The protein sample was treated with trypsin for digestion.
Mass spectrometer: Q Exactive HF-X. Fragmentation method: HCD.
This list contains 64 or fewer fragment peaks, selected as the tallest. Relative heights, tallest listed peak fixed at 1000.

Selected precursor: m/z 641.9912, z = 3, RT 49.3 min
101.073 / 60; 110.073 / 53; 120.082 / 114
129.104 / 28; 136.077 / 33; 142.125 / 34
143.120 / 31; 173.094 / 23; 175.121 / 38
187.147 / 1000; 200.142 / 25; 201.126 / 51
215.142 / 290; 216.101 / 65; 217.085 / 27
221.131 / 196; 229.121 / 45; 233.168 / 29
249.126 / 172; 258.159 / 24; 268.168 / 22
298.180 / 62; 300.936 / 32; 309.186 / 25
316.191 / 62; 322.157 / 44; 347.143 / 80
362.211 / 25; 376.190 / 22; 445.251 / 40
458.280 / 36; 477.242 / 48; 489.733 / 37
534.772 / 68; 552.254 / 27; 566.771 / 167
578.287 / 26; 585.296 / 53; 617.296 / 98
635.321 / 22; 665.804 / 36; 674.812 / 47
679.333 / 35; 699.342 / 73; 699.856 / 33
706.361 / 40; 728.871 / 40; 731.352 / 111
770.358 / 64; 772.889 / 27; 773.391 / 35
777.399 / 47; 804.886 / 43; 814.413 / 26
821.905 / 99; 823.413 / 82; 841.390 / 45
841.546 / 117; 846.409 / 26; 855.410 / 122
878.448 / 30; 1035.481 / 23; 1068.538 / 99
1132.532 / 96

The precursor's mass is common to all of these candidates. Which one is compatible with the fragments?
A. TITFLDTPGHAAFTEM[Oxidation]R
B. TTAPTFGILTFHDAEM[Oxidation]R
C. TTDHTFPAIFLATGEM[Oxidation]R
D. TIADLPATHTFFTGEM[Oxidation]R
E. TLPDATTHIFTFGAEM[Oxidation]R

Candidate A: TITFLDTPGHAAFTEM[Oxidation]R.

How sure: almost certain, 99%
Assignments:
  175.121 y1 +R
  322.157 y2 +M[Oxidation]
  552.254 y4 +TE
  770.358 y6 +AF
  841.390 y7 +A
  489.733 y8++ +H
  1035.481 y9 +G
  1132.532 y10 +P
  566.771 y10++
  617.296 y11++ +T
  674.812 y12++ +D
  731.352 y13++ +L
  804.886 y14++ +F
  855.410 y15++ +T
  215.142 b2 +TI
  316.191 b3 +T
  258.159 y2-CH4SO
  635.321 y5-CH4SO
  706.361 y6-CH4SO
  777.399 y7-CH4SO
  1068.538 y10-CH4SO
  534.772 y10-CH4SO++
  585.296 y11-CH4SO++
  665.804 y12-H2O++
  772.889 y14-CH4SO++
  823.413 y15-CH4SO++
  846.409 y15-H2O++
  298.180 b3-H2O
  445.251 b4-H2O
  187.147 a2
  201.126 int(LD-CO)
  217.085 int(DT)
  221.131 int(TF-CO)
  229.121 int(LD)
  249.126 int(TF)
  362.211 int(ITF)
  376.190 int(FLD)
  477.242 int(TFLD)
  110.073 H immonium
  120.082 F immonium
  773.391 y14-CH4SO++ 13C